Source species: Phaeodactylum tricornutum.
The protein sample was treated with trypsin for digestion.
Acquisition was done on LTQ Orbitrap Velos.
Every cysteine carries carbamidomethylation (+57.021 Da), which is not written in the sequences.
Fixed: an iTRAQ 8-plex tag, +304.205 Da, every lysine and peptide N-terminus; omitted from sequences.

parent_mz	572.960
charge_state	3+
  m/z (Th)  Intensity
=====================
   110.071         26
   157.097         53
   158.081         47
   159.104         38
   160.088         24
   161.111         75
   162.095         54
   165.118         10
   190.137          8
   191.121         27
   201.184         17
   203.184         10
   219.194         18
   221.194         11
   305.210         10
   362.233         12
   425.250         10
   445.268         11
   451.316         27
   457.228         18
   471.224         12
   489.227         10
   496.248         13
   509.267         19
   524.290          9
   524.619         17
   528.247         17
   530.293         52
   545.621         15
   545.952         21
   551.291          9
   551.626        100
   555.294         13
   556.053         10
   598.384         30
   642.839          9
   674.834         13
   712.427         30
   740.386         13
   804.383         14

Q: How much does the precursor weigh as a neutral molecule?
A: Neutral mass: 1715.858 Da; formula: (m/z − 1.00728) × 3.

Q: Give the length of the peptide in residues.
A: 9 amino acid residues.

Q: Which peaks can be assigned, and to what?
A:
- 110.071: Imm-H
- 305.210: intact tag
- 362.233: b1
- 425.250: y4^2
- 445.268: b2-CH4SO
- 451.316: y1
- 509.267: b2
- 551.626: p-CH4SO^3
- 598.384: y2
- 712.427: y3
- 804.383: b5-CH4SO

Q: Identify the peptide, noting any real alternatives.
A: GM[+15.9949]PM[+15.9949]DHNFK
Est. probability: 99%
Alternative assignments: none found

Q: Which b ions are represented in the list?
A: b1 and b2.

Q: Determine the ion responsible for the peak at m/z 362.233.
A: mz=362.233; ion=b1; description=the first residue (G), charge 1+

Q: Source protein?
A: Uncharacterized protein (PTTT1_LOCUS38480, A0A8J9T9H6), residues 285 to 293.

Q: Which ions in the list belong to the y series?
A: y1, y2, y3 and y4.